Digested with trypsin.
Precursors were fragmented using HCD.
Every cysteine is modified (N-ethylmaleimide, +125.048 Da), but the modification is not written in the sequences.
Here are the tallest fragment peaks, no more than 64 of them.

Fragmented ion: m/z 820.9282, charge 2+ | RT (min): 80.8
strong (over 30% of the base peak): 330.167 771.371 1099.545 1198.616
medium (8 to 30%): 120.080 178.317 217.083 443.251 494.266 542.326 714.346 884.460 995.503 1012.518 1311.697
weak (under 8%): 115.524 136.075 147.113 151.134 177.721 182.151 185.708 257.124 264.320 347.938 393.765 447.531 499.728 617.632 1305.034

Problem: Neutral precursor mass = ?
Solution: Evaluating 2 × (m/z − 1.00728) gives 1639.842 Da.

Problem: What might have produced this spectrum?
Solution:
1) TDILVSQLGGYFAEK - 0.99

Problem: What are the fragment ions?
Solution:
120.080: F immonium
136.075: Y immonium
147.113: y1
217.083: b2
330.167: b3
443.251: b4
494.266: y4
542.326: b5
714.346: y6
771.371: y7
884.460: y8
995.503: y9-NH3
1012.518: y9
1099.545: y10
1198.616: y11
1311.697: y12

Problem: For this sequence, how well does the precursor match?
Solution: Since the calculated m/z is 820.9301, the error works out to -2.4 ppm.

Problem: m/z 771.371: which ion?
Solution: At m/z 771.371 the ion is y7, which denotes the last 7 residues (GGYFAEK), charge 1+.